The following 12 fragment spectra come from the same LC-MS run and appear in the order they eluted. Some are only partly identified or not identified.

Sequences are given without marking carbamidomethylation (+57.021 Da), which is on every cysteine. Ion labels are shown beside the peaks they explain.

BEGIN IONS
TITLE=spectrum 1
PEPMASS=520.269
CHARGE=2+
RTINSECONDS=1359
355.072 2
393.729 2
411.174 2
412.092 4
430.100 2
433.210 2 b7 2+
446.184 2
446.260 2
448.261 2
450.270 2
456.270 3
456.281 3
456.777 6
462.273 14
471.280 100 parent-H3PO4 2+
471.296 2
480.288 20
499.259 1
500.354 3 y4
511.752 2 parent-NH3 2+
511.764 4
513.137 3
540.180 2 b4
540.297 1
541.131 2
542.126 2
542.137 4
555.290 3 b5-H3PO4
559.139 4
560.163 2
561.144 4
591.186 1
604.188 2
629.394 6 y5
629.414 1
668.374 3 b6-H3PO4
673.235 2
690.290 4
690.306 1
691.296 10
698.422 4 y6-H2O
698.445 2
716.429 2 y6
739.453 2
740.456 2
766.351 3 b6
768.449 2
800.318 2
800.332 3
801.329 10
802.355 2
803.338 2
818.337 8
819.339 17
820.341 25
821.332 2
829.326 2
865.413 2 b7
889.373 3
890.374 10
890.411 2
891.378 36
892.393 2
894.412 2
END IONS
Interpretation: RS[Phospho]SELLVR
Confidence: 0.80
Alternatives: RSS[Phospho]ELLVR 0.15
Organism: Homo sapiens

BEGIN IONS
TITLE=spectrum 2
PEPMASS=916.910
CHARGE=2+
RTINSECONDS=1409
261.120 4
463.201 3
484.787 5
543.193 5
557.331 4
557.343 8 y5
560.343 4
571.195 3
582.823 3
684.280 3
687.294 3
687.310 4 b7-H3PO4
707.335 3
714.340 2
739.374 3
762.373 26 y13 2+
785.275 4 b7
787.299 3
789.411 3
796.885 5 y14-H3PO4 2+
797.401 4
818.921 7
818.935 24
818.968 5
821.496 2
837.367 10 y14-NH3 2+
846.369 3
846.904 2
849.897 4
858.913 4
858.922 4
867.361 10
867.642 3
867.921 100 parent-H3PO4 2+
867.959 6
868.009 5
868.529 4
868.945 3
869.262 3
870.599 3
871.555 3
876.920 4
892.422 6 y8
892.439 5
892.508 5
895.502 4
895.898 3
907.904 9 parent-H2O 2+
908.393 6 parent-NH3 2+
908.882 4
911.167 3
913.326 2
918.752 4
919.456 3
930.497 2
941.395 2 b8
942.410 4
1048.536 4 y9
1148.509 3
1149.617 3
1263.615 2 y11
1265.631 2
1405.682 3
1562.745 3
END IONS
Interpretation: AAS[Phospho]PYSQRPAS[Phospho]PTAIR
Confidence: 0.90
Bond coverage: 5 of 15
Organism: Homo sapiens
Stretches of unproven order: A1-S3, P4-Y5, S6-Q7, P9-S11, P12-R16

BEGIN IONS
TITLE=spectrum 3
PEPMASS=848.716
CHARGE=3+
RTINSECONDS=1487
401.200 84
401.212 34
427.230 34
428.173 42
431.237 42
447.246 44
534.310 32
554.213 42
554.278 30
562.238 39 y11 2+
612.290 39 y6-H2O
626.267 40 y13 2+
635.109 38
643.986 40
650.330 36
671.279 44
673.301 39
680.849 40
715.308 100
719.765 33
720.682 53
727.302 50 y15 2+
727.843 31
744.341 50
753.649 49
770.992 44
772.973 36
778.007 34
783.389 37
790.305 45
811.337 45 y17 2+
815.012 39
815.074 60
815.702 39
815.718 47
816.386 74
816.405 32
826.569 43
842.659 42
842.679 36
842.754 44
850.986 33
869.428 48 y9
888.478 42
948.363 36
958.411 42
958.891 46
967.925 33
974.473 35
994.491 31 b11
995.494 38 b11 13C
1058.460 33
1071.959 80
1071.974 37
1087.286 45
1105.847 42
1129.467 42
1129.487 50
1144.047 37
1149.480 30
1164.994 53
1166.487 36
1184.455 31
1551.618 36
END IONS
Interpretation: GGAHLTESVAAPDSGASS[Phospho]PAAAEPGEK
Confidence: 0.45
Alternatives: GGAHLTESVAAPDSGAS[Phospho]SPAAAEPGEK 0.10

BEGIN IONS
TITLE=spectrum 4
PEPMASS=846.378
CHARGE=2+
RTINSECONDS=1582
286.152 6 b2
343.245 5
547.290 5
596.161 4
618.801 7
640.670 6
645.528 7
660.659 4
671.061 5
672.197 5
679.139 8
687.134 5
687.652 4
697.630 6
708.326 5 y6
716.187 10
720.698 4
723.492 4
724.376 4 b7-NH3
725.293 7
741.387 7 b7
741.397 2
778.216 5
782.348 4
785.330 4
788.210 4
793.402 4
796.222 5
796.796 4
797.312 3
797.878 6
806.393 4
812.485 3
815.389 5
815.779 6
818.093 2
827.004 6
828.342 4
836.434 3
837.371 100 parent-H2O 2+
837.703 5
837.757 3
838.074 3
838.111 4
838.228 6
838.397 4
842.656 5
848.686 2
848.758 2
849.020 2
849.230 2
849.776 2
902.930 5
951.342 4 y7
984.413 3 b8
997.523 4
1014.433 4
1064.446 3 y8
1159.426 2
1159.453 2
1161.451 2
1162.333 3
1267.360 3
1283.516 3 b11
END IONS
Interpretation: ERPSSAIY[Phospho]PSDSFR
Confidence: 0.90
Bond coverage: 5 of 13
Organism: Homo sapiens
Stretches of unproven order: E1-R2, P3-A6, P9-D11, S12-R14

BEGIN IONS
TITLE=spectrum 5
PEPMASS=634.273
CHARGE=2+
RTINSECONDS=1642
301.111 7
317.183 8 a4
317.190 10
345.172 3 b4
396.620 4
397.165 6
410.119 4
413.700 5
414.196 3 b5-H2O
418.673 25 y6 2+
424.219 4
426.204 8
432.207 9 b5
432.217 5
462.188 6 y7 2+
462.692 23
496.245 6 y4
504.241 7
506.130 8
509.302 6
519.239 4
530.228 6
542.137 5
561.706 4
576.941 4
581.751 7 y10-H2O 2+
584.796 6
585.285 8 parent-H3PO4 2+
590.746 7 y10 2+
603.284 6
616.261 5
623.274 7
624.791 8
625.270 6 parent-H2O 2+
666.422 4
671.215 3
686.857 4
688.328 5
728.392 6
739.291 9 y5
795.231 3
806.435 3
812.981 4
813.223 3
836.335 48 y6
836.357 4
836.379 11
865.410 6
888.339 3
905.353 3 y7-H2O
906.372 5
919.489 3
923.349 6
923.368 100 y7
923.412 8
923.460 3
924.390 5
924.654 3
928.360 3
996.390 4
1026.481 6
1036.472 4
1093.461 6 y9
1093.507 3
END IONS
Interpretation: SSGISPY[Phospho]FSSR
Confidence: 0.99
Bond coverage: 6 of 10
Organism: Homo sapiens
Stretches of unproven order: G3-I4, F8-R11

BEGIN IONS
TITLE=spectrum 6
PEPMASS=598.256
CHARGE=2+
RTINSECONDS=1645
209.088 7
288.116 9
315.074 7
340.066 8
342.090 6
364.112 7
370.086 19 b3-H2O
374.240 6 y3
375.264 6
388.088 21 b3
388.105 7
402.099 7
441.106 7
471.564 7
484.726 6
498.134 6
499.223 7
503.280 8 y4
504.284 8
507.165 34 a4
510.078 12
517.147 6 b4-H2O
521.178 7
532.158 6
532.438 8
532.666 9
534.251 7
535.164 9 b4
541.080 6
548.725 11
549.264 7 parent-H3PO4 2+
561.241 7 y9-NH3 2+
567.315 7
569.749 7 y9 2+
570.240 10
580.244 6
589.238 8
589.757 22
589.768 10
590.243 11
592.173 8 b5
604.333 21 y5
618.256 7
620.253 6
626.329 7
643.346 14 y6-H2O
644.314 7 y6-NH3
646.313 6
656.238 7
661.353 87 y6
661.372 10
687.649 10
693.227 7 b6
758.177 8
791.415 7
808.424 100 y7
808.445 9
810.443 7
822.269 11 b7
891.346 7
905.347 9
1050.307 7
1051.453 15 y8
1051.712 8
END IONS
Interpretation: GSY[Phospho]FGTENLK
Confidence: 0.99
Bond coverage: 7 of 9
Organism: Homo sapiens
Stretches of unproven order: N8-K10

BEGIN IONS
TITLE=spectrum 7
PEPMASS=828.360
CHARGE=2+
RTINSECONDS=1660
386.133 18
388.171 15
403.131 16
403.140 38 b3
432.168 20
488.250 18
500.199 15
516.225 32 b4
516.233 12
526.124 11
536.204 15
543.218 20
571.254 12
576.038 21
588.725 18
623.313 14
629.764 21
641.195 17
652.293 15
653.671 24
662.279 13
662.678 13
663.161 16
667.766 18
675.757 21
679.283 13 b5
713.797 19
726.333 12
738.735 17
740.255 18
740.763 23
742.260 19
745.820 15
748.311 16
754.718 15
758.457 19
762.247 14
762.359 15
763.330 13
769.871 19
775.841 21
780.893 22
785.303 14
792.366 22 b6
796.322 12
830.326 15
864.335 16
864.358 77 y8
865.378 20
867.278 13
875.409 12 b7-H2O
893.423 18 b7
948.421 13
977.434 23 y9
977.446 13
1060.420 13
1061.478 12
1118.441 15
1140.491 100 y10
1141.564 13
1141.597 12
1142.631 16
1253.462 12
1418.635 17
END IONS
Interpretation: CQNIYLTTGY[Phospho]AGSK
Confidence: 0.85
Bond coverage: 5 of 13
Organism: Homo sapiens
Stretches of unproven order: C1-N3, T8-K14

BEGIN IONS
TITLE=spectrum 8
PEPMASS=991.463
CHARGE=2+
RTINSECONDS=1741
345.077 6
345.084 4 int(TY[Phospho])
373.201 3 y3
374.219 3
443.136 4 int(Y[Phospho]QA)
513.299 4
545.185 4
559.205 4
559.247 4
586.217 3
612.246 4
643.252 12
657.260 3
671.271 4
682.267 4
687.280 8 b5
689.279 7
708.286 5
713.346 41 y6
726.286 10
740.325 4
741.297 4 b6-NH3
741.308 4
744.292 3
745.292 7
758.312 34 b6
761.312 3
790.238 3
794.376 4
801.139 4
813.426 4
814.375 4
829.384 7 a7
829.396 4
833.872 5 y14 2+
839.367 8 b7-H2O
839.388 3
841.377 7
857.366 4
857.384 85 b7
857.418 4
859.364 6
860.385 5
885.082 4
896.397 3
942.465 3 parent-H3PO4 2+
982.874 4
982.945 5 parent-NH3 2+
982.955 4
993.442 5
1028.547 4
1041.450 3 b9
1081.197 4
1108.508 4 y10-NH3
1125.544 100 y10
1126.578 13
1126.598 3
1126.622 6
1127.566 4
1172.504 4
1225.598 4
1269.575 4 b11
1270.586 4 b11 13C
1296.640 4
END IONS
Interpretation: TITY[Phospho]QAVPSEVPNEEPK
Confidence: 0.98
Bond coverage: 7 of 16
Organism: Homo sapiens
Stretches of unproven order: T1-T3, Y4-Q5, P8-S9, E10-V11, P12-E14, E15-K17

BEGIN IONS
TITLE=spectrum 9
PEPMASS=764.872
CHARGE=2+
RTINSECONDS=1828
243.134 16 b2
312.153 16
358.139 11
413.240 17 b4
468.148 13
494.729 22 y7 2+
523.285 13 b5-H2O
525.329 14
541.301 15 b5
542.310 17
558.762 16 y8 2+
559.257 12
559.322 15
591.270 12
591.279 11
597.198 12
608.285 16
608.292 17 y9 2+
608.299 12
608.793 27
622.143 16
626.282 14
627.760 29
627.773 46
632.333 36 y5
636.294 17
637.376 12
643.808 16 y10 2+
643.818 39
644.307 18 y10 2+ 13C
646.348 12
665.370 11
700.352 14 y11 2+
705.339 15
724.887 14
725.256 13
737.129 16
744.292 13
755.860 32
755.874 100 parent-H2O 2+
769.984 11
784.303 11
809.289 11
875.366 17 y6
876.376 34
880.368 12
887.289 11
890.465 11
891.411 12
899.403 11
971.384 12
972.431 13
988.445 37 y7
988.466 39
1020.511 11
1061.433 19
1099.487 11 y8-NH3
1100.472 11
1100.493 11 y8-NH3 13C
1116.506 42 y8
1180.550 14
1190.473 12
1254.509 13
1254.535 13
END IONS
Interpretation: ELAVQIY[Phospho]EEARK
Confidence: 0.99
Bond coverage: 7 of 11
Stretches of unproven order: E8-K12

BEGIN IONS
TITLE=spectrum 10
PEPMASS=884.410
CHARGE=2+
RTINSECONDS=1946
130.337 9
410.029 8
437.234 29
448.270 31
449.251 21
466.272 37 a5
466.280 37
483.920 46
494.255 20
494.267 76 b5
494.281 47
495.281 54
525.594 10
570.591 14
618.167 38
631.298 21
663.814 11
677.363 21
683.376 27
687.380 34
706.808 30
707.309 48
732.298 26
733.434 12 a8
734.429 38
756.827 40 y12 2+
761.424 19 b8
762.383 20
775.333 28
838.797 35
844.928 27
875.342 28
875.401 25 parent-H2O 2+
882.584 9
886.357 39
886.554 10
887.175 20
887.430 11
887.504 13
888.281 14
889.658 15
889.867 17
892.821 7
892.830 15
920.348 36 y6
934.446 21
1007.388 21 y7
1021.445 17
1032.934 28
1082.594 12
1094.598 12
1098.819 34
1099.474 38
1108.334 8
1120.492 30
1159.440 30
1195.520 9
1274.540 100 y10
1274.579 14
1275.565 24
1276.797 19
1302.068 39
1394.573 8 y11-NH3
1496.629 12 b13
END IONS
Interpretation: ALATHPGISFY[Phospho]EEPR
Confidence: 0.90
Bond coverage: 5 of 14
Organism: Homo sapiens
Stretches of unproven order: A1-A3, T4-H5, P6-I8, F10-E13, P14-R15

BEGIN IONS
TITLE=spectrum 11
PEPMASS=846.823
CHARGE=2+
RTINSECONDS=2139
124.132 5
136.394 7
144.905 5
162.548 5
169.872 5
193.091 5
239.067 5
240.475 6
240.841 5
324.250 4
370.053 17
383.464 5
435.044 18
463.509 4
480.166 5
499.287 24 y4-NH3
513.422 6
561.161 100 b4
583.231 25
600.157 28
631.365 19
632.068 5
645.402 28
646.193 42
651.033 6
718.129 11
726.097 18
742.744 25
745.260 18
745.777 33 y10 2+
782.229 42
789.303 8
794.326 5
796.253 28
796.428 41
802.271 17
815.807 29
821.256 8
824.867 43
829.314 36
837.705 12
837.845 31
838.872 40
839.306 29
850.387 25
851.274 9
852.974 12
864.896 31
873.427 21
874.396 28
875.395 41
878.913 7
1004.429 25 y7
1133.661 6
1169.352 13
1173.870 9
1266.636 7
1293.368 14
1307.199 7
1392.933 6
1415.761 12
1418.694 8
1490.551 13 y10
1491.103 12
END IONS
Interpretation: TTY[Phospho]DQMY[Phospho]NDLLR
Confidence: 0.85
Bond coverage: 3 of 11
Organism: Homo sapiens
Stretches of unproven order: Y3-D4, M6-R12

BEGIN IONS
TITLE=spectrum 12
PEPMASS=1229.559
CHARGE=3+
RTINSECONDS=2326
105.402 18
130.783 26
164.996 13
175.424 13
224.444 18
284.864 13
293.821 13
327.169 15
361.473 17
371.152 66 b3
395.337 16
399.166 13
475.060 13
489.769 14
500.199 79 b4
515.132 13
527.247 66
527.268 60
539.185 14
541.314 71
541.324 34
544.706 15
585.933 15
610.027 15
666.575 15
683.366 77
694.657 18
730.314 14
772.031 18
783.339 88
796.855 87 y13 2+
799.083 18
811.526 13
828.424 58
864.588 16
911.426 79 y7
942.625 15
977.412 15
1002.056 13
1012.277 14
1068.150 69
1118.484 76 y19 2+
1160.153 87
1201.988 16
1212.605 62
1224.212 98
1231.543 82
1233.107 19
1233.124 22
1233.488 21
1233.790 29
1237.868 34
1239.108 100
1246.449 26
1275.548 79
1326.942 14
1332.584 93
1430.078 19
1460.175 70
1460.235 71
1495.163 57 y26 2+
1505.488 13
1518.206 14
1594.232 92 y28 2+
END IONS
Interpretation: [Acetyl]-AEQEPTAEQLAQIAAENEEDEHSVNY[Phospho]KPPAQK
Confidence: 0.60

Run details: Organism of origin: Homo sapiens. Conditions of this sample: strain: HEK293T; material: cell lysate; extract: TiO2 phosphopeptide enrichment. Digestion protease: trypsin.